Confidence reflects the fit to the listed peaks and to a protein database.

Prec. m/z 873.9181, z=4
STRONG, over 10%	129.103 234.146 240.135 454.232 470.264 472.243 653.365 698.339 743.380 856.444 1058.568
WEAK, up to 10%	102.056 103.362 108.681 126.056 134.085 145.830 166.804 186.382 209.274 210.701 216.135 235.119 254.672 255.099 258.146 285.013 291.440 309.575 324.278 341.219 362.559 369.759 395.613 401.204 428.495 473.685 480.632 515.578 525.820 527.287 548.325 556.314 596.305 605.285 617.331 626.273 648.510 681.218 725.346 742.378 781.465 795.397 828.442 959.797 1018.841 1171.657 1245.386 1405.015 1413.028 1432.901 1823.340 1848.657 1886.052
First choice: [+42.0106]-TEKAPEPHVEEDDDDELDSKLNYKPPPQKS, probability 90%
Formula: C150H230N38O58; Calculated monoisotopic mass: 3491.6216 Da; Precursor mass error: +6.2 ppm; Bond coverage: 10 of 29; Protein match: Rho GDP-dissociation inhibitor 2 (ARHGDIB, P52566); Location: 2-31
Peak assignments: 234.15: y_2+, 556.31: y_5+, 653.37: y_6+, 781.47: y_7+, 1058.57: y_9+, 1171.66: y_10+, 401.20: b_3+, 472.24: b_4+, 698.34: b_6+, 795.40: b_7+, 216.14: y_2-H2O+, 255.10: b_2-H2O+, 454.23: b_4-H2O+, 235.12: int(PH), 240.14: int(EK-H2O), 258.15: int(EK), 548.33: int(PPPQK), 102.06: imm E

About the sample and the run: The material is from Homo sapiens. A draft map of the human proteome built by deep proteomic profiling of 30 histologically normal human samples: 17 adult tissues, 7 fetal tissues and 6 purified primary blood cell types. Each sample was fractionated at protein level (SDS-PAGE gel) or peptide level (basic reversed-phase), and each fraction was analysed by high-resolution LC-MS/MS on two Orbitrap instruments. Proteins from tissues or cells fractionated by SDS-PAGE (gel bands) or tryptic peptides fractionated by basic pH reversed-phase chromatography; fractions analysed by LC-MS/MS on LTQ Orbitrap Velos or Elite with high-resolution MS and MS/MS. Fragmentation was done with HCD.